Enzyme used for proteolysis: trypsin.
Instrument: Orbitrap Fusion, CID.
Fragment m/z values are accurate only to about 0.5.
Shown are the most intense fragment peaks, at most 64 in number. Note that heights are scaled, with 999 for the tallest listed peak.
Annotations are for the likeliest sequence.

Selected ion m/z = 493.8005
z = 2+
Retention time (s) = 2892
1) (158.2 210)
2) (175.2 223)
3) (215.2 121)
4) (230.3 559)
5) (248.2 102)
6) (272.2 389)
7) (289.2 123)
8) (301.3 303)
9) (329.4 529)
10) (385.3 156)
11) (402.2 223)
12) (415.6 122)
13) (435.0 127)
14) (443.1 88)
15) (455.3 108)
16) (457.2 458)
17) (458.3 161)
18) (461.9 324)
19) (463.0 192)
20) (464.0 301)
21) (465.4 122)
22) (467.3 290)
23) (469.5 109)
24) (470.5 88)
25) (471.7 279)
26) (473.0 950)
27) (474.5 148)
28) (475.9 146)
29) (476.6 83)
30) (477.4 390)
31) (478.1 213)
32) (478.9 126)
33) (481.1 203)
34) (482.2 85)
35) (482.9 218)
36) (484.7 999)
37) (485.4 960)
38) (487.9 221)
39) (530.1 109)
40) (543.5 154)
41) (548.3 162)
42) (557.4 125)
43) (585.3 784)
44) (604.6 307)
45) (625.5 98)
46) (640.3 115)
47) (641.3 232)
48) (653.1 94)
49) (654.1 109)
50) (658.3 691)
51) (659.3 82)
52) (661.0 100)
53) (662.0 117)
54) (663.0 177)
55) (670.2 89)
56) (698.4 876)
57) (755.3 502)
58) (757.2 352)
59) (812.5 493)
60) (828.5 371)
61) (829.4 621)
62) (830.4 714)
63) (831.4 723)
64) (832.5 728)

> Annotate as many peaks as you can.
175.2: y1; 289.2: y3; 402.2: y4; 658.3: y6; 457.2: b2; 585.3: b3; 698.4: b4; 755.3: b5; 812.5: b6; 641.3: y6-NH3; 301.3: a1; 557.4: a3; 484.7: prec-H2O++; 458.3: b2 isotope; 659.3: y6 isotope

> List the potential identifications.
(+229.16)-VQQLGGR, 0.99

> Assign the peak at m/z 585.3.
The peak at m/z 585.3 comes from b3, that is, the first 3 residues (VQQ), charge 1+.

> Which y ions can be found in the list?
y1, y3, y4 and y6.

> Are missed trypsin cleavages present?
None.

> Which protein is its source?
Rab proteins geranylgeranyltransferase component A (PAPYR_4445, A0ABQ8UKE3), residues 417 to 423.